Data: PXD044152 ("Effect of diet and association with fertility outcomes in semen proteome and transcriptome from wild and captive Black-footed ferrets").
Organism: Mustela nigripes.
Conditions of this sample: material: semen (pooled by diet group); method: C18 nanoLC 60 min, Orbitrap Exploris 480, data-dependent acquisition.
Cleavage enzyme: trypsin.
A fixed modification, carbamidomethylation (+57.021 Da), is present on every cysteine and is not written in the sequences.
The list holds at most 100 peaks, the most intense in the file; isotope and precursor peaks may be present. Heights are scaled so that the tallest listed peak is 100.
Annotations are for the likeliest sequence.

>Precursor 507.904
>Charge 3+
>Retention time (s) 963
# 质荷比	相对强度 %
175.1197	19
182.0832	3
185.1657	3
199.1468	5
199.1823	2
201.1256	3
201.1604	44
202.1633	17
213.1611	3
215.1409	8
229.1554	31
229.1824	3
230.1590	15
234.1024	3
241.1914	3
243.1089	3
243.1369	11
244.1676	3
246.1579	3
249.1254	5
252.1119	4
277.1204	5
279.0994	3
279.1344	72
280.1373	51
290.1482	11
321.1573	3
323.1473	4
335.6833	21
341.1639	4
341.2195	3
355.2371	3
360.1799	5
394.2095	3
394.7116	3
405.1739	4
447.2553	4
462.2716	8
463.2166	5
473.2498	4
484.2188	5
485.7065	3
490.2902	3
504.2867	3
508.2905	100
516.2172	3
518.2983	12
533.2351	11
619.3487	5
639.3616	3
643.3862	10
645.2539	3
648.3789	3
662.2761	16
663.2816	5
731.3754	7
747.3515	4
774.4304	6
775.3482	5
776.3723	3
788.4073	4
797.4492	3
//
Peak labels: 175.1197 y1+, 279.0994 b2+, 290.1482 y2+, 405.1739 y3+, 533.2351 y4+, 645.2539 y5-NH3+, 662.2761 y5+, 663.2816 y5+ isotope, 747.3515 b6+
First choice: YDKGPWLEQDDR - secure
Modifications: none
Formula: C67H96N18O23
Calculated monoisotopic mass: 1520.6896 Da
Matched intensity: 12%
Bonds covered: 7 of 11
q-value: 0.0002
Observed mass: 1520.690 Da
Order not fixed by the main ion series: Y1-D2, K3-W6